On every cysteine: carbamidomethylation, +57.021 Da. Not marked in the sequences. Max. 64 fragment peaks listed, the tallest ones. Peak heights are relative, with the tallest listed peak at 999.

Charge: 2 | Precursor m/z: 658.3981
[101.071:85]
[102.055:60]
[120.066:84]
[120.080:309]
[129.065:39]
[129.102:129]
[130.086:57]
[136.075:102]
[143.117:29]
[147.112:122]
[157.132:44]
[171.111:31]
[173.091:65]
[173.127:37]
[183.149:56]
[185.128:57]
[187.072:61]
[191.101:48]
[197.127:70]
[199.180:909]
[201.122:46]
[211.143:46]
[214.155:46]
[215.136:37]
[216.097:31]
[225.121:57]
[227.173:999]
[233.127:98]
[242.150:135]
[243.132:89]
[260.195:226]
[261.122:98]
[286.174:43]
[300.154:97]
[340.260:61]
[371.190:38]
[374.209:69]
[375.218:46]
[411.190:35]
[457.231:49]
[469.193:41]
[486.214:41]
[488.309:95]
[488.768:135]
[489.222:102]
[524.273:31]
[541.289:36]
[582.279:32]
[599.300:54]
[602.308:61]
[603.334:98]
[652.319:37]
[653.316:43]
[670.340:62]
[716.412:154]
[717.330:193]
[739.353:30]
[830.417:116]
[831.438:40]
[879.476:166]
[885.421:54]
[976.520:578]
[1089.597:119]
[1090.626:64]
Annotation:
147.11,y1 +K
260.20,y2 +I
375.22,y3 +D
488.31,y4 +L
603.33,y5 +D
716.41,y6 +L
879.48,y7 +Y
976.52,y8 +P
488.77,y8²⁺
1089.60,y9 +L
227.17,b2 +LI
340.26,b3 +L
129.10,y1-H2O
130.09,y1-NH3
199.18,a2
183.15,internal LP-CO
211.14,internal LP
233.13,internal PY-CO
261.12,internal PY
136.08,immonium Y
Proposed peptide: LILPYLDLDIK
Confidence in the match: secure
Chemical formula: C64H106N12O17; Monoisotopic mass: 1314.7799 Da; Precursor mass error: +1.3 ppm; Share of listed intensity explained: 60%; Bonds covered: 9 of 10; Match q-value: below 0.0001; Order not shown by the fragments: none

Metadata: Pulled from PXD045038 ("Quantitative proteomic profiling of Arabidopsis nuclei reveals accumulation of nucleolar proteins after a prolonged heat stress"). The sample comes from Arabidopsis thaliana. The study asks how heat stress changes the nuclear proteome of Arabidopsis seedlings. Nuclei were isolated from 15-day-old Col-0 seedlings at 22 °C, after 37 °C for 4 h or 24 h, and after 24 h recovery at 22 °C, with three biological replicates each, and analysed by label-free quantification. Digestion enzyme: trypsin. The instrument used was Q Exactive Plus.